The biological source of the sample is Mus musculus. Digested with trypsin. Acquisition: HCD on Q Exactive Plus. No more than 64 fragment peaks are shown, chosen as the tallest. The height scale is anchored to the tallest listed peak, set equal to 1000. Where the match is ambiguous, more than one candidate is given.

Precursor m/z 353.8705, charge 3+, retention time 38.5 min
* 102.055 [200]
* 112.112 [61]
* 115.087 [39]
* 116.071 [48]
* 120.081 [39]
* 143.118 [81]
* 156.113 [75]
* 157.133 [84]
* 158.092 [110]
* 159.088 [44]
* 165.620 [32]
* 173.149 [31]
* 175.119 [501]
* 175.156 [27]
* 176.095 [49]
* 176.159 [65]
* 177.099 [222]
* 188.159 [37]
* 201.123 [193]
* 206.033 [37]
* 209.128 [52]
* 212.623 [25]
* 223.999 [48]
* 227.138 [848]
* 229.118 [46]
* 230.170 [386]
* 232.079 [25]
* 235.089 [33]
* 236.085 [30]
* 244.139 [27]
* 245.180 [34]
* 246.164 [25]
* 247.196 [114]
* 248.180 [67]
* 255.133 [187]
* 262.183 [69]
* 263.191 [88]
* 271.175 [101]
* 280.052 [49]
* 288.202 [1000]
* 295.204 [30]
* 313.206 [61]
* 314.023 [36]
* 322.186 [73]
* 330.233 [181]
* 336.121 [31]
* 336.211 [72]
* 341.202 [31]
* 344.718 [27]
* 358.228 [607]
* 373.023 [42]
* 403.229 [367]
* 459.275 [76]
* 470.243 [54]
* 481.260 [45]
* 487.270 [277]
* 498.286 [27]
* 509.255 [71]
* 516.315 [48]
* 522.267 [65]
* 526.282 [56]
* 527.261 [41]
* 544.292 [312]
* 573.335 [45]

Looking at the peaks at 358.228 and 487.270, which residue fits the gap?
The difference is 129.042, which corresponds to glutamate (E), residue mass 129.043.

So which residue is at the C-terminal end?
Arginine (R).

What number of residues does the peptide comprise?
A total of 7 residues.

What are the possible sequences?
1. (+229.16)-QEGLDLR (prob. 99%)

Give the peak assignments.
102.055 immonium E, 158.092 y1-NH3, 175.119 y1, 201.123 int(LD-CO), 229.118 int(LD), 230.170 tag ion, 271.175 y2-NH3, 288.202 y2, 330.233 a1, 358.228 b1, 403.229 y3, 459.275 a2, 470.243 b2-NH3, 487.270 b2, 516.315 y4, 526.282 b3-H2O, 527.261 b3-NH3, 544.292 b3, 573.335 y5

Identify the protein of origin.
Patched domain-containing protein 3 (Ptchd3, Q0EEE2), residues 580 to 586 (other genes whose proteins hold it: 2).

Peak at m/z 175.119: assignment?
m/z 175.119 is labelled y1, which refers to the last residue (R), charge 1+.